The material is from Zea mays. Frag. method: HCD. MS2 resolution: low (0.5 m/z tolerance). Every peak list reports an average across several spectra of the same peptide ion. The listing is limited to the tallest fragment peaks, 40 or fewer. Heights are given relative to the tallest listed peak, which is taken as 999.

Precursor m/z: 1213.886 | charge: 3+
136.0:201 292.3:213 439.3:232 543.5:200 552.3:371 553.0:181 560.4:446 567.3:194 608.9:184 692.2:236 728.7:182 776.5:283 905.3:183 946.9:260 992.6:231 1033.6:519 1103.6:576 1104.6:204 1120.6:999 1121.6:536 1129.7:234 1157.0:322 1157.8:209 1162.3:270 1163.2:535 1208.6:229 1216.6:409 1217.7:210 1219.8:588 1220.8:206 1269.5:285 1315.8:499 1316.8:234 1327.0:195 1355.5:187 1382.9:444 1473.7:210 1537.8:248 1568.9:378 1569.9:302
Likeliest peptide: PGHFQGNSYDIVSAFQC[+57.0215]YGEYVSGSITDEQRK
Estimated probability: 0.99
Next best: -
Molecular formula: C159H231N43O54S | Calculated monoisotopic mass: 3638.6372 Da | Backbone bonds with an ion: 16 of 31 | Order not shown by the fragments: P1-H3, G6-Y9, S13-A14, F15-Q16, C17-Y18, G19-E20, G24-I26, T27-D28, E29-K32
Annotated peaks:
| m/z | ion |
|---|---|
| 136.0 | Imm-Y |
| 292.3 | b3 |
| 439.3 | b4 |
| 543.5 | y4-NH3 or b10-H2O++ |
| 552.3 | b10++ |
| 560.4 | y4 |
| 567.3 | b5 |
| 608.9 | b11++ |
| 692.2 | y12++ |
| 776.5 | y6 |
| 946.9 | y16++ |
| 1033.6 | y9 |
| 1103.6 | b10 |
| 1104.6 | b10 iso1 |
| 1120.6 | y10 |
| 1121.6 | y10 iso1 |
| 1129.7 | b20++ |
| 1163.2 | y20++ |
| 1216.6 | b11 |
| 1217.7 | b11 iso1 |
| 1219.8 | y11 |
| 1220.8 | y11 iso1 |
| 1269.5 | y22++ |
| 1315.8 | b12 |
| 1316.8 | b12 iso1 |
| 1327.0 | y23++ |
| 1382.9 | y12 |
| 1473.7 | b14 |
| 1568.9 | y14 |
| 1569.9 | y14 iso1 |